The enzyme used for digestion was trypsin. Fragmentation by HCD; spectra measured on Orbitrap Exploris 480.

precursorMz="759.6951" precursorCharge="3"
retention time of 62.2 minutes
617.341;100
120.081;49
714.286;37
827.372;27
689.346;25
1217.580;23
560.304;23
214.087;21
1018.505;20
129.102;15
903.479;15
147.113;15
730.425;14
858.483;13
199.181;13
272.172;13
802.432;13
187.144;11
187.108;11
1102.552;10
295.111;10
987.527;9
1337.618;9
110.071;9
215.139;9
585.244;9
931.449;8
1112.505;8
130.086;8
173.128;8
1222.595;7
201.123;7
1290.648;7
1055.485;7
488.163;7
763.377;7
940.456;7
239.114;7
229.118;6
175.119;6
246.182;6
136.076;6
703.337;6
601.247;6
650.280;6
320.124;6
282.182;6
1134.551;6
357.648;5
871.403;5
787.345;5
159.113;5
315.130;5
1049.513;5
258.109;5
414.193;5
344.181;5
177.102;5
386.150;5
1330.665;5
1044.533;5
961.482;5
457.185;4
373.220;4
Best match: THM(ox)AQEILDGFDTLEGQEVK
P(correct): 99%
Could also be: nothing close
Modifications: oxidation on M3
Elemental formula: C97H153N25O36S
Intensity explained: 53%
Neutral mass: 2276.063 Da
Residues whose order the peaks leave open: T1-H2, G16-E18
Labelled peaks: 147.113 y1, 246.182 y2, 560.304 y5, 689.346 y6, 802.432 y7, 903.479 y8, 1018.505 y9, 1222.595 y11, 1337.618 y12, 239.114 b2, 386.150 b3, 457.185 b4, 585.244 b5, 714.286 b6, 357.648 b6++, 827.372 b7, 414.193 b7++, 940.456 b8, 1055.485 b9, 1112.505 b10, 129.102 y1-H2O, 130.086 y1-NH3, 763.377 b7-CH4SO, 187.144 int(TL-CO), 201.123 int(LD-CO), 215.139 int(TL), 229.118 int(LD), 258.109 int(QE), 315.130 int(EGQ), 320.124 int(DGF), 344.181 int(TLE), 110.071 imm. H, 120.081 imm. F
Further peaks fit a co-eluting peptide: VSIDDEQIPFTPR (2+), giving 175.119 y1, 187.108 b2, 272.172 y2, 373.220 y3, 617.341 y5, 730.425 y6, 787.345 b7, 858.483 y7, 987.527 y8, 1102.552 y9, 1217.580 y10, 1330.665 y11